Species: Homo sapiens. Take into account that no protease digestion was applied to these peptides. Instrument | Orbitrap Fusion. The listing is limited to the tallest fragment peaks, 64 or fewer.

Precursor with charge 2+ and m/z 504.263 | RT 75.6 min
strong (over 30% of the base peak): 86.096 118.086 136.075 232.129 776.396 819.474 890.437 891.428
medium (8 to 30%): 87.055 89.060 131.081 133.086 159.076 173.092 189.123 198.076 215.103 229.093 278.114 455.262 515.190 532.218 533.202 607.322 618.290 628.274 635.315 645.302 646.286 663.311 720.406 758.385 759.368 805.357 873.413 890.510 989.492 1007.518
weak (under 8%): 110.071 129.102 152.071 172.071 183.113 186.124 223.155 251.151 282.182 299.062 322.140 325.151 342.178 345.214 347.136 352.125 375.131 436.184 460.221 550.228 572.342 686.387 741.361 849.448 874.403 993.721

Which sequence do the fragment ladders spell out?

Precursor record: m/z 504.263 | charge 2+ | neutral mass 1006.511 Da.

y series (read from the C-terminus; start 19.018, water plus a proton):
y1 118.086: +99.068 = V
y2 232.129: +114.043 = N
y3 345.214: +113.085 = L/I
y(n) 572.342: +227.128 = a gap consistent with A + R, or L/I + N, or Q + V
y(n) 686.387: +114.045 = N
y(n) 849.448: +163.061 = Y
Subtracting the last y ion from MH+: 158.07 = a gap consistent with A + S, or G + T

b series, N-terminal end first, starting from the mass of a proton (1.007):
b2 159.076: +158.069 = a gap consistent with A + S, or G + T
b3 322.140: +163.064 = Y
b4 436.184: +114.044 = N
b(n) 550.228: +114.044 = maybe N, or G + G
b(n) 663.311: +113.083 = L/I
b(n) 776.396: +113.085 = L/I
b(n) 890.437: +114.041 = N
Step from the final b ion to the whole peptide (MH+ - H2O): 99.07 = V

Sequence with mass gaps: [158.069]YN[114.044]LLNV. L is written for L/I.

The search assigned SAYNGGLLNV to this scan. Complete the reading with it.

158.069 = SA (calculated 158.069)
114.044 = GG (calculated 114.043)
Peptide mass: 1006.508 Da (calculated).

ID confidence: firm
What each peak is: 118.086: y1 | 232.129: y2 | 345.214: y3 | 572.342: y6 | 686.387: y7 | 849.448: y8 | 159.076: b2 | 322.140: b3 | 436.184: b4 | 550.228: b6 | 663.311: b7 | 776.396: b8 | 890.437: b9 | 215.103: y2-NH3 | 532.218: b6-H2O | 533.202: b6-NH3 | 645.302: b7-H2O | 646.286: b7-NH3 | 758.385: b8-H2O | 759.368: b8-NH3 | 873.413: b9-NH3 | 131.081: a2 | 635.315: a7 | 1007.518: precursor | 172.071: internal-NG | 229.093: internal-NGG | 278.114: internal-YN | 342.178: internal-NGGL | 86.096: immonium L/I | 87.055: immonium N | 136.075: immonium Y